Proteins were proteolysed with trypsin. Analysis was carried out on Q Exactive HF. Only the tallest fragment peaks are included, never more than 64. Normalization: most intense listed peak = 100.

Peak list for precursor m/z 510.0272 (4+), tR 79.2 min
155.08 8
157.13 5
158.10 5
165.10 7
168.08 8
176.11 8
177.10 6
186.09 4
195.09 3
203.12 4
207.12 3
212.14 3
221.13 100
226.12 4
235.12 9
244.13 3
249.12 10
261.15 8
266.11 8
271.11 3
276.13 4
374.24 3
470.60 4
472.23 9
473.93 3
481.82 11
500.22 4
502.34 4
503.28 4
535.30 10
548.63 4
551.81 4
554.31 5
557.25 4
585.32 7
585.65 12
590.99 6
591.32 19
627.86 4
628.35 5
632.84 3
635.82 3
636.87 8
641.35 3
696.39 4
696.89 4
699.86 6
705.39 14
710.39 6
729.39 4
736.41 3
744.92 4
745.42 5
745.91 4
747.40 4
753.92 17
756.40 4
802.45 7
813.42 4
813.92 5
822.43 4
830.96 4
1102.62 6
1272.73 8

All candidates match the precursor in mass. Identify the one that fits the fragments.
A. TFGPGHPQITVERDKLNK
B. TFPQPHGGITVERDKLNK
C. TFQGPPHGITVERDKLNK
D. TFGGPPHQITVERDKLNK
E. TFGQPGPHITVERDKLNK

Option C. Count of matched b and y ions: 6 for A, 8 for B, 15 for C, 6 for D and 9 for E.

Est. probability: 0.99
Interpreted peaks:
155.08,internal GP
186.09,internal QG
195.09,internal HG
207.12,internal PH-CO
221.13,a2
235.12,internal PH
244.13,y2-NH3
249.12,b2
261.15,y2
276.13,internal FQ
374.24,y3
470.60,y12^3
502.34,y4
535.30,y14^3
551.81,y9^2
554.31,y15^3
627.86,y11-H2O^2
628.35,y11-NH3^2
636.87,y11^2
696.39,y12-H2O^2
696.89,y12-NH3^2
705.39,y12^2
744.92,y13-H2O^2
745.42,y13-H2O^2 13C
753.92,y13^2
802.45,y14^2
822.43,y15-NH3^2
830.96,y15^2
1102.62,y9
1272.73,y11